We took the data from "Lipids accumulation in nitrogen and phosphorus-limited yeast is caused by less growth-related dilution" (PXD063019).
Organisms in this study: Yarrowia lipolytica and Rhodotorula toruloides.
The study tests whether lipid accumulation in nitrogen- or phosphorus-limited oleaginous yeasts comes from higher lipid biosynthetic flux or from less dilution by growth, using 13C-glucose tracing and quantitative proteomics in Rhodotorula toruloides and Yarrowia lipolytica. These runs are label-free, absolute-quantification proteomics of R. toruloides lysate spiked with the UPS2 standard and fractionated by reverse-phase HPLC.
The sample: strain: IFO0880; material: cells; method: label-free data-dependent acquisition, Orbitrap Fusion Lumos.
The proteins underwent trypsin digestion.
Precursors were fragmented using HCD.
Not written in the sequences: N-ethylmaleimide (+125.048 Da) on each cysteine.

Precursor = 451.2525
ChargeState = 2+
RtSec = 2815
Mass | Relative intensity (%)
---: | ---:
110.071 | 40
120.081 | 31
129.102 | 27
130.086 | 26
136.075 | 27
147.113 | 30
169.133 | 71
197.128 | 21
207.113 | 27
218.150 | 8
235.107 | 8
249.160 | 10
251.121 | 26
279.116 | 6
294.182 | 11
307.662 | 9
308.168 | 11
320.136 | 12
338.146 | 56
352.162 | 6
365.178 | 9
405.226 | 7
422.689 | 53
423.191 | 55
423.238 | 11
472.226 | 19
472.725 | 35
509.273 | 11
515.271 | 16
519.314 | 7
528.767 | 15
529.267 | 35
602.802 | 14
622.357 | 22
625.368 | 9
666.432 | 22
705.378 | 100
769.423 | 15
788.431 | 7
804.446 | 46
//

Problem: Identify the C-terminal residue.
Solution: K, lysine.

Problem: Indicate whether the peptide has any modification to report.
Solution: Negative.

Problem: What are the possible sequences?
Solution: PVGETSLAK, probability 99%

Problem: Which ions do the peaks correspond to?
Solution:
m/z 147.11: y1
m/z 218.15: y2
m/z 519.31: y5
m/z 705.38: y7
m/z 804.45: y8
m/z 197.13: b2
m/z 129.10: y1-H2O
m/z 130.09: y1-NH3
m/z 365.18: b4-H2O
m/z 169.13: a2

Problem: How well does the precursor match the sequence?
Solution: The theoretical value, m/z 451.2531, yields a relative error of -1.3 ppm.

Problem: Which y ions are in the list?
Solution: y1, y2, y5, y7 and y8.

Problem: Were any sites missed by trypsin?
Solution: Count: 0.